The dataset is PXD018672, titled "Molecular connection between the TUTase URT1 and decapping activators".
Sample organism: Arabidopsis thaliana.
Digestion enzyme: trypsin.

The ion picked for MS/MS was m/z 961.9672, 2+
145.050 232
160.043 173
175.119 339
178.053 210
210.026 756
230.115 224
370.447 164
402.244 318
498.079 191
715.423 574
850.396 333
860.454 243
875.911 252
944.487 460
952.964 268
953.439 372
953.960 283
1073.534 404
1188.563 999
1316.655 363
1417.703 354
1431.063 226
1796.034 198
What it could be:
1) ATGEFTKDENDANKLNR | high, 99%
Calculated mass: 1921.9130 Da
Precursor error: +3.6 ppm
Share of listed intensity explained: 66%
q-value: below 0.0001
Stretches of unproven order: A1-T2, E4-F5, N10-D11, A12-K14, L15-N16
Peaks accounted for:
145.050 232 ?
160.043 173 ?
175.119 339 y1
178.053 210 ?
210.026 756 ?
230.115 224 b3
370.447 164 ?
402.244 318 y3
498.079 191 ?
715.423 574 y6
850.396 333 b8
860.454 243 ?
875.911 252 y15++
944.487 460 y8
952.964 268 precursor-H2O++
953.439 372 precursor-NH3++
953.960 283 ?
1073.534 404 y9
1188.563 999 y10
1316.655 363 y11
1417.703 354 y12
1431.063 226 ?
1796.034 198 ?